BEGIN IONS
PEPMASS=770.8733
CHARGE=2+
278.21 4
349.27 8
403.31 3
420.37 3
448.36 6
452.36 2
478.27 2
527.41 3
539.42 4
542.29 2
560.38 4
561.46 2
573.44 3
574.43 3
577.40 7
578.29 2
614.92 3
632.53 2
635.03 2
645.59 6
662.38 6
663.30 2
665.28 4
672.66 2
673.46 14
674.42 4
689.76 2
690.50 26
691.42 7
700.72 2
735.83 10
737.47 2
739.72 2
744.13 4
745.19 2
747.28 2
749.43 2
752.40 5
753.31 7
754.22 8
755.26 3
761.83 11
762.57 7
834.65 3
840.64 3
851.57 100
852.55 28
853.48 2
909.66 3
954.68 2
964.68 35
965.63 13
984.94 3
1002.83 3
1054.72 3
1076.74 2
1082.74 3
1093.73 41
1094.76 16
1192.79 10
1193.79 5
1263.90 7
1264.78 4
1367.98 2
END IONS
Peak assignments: 452.36 y3 +YNR, 539.42 y4 +S, 851.57 y7 +PTN, 964.68 y8 +L, 1093.73 y9 +E, 1192.79 y10 +V, 1263.90 y11 +A, 632.53 y11(2+), 278.21 b2 +YN, 349.27 b3 +A, 448.36 b4 +V, 577.40 b5 +E, 690.50 b6 +L, 737.47 y6-NH3, 1076.74 y9-NH3, 560.38 b5-NH3, 673.46 b6-NH3, 420.37 a4, 761.83 parent-H2O(2+), 578.29 b5+i, 674.42 b6-NH3+i, 691.42 b6+i, 852.55 y7+i, 965.63 y8+i, 1094.76 y9+i, 1193.79 y10+i, 1264.78 y11+i
Call: YNAVELPTNSYNR
Match probability: 99%
Modifications: none; Calculated monoisotopic mass: 1539.7318 Da; Share of listed intensity explained: 74%; Bonds covered: 7 of 12; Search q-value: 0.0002; Residues whose order the peaks leave open: Y1-N2, P7-N9, Y11-R13

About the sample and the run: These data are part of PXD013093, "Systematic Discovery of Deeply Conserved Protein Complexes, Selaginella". organism=Selaginella moellendorffii. The sample: run type: fraction series; material: green tissue; extract: native protein extract, size exclusion chromatography; fraction: SEC fraction 05. The proteins underwent trypsin digestion. Spectra were acquired on Orbitrap Fusion Lumos. MS2 resolution: low (0.5 m/z tolerance).